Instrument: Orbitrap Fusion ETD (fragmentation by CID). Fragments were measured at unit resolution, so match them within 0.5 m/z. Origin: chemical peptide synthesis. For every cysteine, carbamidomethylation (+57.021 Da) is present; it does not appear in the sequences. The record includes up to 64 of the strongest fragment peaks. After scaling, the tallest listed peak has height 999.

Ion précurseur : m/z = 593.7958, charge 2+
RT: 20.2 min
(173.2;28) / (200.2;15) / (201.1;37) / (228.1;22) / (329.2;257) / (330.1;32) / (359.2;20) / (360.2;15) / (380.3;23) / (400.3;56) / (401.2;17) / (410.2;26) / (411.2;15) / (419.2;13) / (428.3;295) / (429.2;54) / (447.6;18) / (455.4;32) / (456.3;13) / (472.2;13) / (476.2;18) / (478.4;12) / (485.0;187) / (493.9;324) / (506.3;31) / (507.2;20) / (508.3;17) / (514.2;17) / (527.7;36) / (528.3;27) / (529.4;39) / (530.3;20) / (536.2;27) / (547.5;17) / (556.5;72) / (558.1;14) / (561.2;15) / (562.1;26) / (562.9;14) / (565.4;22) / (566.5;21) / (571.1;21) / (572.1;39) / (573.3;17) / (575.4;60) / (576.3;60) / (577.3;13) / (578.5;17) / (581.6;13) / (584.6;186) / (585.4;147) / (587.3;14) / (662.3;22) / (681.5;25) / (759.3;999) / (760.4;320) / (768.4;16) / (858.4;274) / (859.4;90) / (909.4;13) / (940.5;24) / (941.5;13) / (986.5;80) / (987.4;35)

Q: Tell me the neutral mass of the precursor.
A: 1185.577 Da, obtained as 2 × (m/z − 1.00728).

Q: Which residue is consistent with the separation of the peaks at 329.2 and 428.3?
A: Peak-to-peak difference 99.1; matches valine (V), residue mass 99.1.

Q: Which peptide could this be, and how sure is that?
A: SLQVPRSGDGGGG
Confidence: very high, 99%

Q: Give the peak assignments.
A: 173.2 [a2], 201.1 [b2], 329.2 [b3], 380.3 [y9²⁺], 400.3 [a4], 410.2 [b4-H2O], 428.3 [b4], 429.2 [b4 M+1], 485.0 [y11-H2O²⁺], 493.9 [y11²⁺], 506.3 [y7], 584.6 [precursor-H2O²⁺], 662.3 [y8], 681.5 [b6], 759.3 [y9], 760.4 [y9 M+1], 858.4 [y10], 859.4 [y10 M+1], 940.5 [b9], 941.5 [b9 M+1], 986.5 [y11], 987.4 [y11 M+1]

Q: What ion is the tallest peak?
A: The peak at m/z 759.3 is y9: the last 9 residues (PRSGDGGGG), charge 1+.

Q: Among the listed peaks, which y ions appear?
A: y7, y8, y9, y10 and y11.

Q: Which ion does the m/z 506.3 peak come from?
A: m/z 506.3 is y7: the last 7 residues (SGDGGGG), charge 1+.